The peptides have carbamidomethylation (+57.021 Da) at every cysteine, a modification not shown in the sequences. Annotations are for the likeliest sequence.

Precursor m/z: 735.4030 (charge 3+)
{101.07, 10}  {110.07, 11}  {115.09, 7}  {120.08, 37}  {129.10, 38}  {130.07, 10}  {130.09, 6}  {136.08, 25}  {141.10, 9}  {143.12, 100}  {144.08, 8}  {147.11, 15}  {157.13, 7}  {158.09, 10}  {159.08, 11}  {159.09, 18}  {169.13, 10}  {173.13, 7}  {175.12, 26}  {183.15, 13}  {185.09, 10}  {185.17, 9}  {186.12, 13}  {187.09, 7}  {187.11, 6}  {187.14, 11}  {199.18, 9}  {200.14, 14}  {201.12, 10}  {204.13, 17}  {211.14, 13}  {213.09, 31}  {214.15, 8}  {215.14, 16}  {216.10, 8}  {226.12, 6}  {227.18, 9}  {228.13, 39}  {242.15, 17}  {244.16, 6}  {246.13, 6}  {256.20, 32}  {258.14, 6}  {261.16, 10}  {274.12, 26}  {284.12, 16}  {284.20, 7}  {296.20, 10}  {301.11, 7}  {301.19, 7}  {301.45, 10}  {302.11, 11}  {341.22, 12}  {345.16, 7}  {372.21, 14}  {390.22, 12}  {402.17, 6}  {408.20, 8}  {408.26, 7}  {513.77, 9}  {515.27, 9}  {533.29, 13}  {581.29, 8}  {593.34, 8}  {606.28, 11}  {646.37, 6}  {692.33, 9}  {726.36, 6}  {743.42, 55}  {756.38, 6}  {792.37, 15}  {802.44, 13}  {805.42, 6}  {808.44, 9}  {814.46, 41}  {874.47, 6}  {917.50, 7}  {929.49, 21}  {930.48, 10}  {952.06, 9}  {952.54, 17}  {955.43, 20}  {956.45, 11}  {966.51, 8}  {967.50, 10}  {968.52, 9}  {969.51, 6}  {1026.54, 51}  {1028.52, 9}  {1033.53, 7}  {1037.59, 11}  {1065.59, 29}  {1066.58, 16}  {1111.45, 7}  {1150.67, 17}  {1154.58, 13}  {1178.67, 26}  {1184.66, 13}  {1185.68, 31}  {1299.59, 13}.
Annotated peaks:
101.07 → Q immonium
158.09 → y1-NH3
159.09 → W immonium
175.12 → y1
274.12 → a2
284.12 → PDA internal
302.11 → b2
345.16 → a3
372.21 → y6(2+)
513.77 → y9(2+)
533.29 → y4
646.37 → y5
743.42 → y6
756.38 → b6
814.46 → y7
929.49 → y8
966.51 → b8
1026.54 → y9
1037.59 → a9
1065.59 → b9
1150.67 → a10
1178.67 → b10
Candidate: DWAQVRPLVLPDAPLVCVR
Certainty: 0.99
Explained intensity: 30%; Backbone bonds with an ion: 11 of 18; Protein: Immunity related GTPase Q (IRGQ, A0A9L0RFU6); Species: Equus caballus; Measured neutral mass: 2203.187 Da

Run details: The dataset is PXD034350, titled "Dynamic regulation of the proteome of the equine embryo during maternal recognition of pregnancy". The sample was sourced from Equus caballus. The study examines how the proteome and transcriptome of the equine embryo change during maternal recognition of pregnancy. Embryos were collected by uterine flushing from mares on days 10 to 13 after ovulation, and proteins were compared mainly between small (≤5 mm) and large (≥7 mm) embryos. The sample: material: embryo (conceptus). enzyme=trypsin. Instrument = Q Exactive HF; fragmentation = HCD.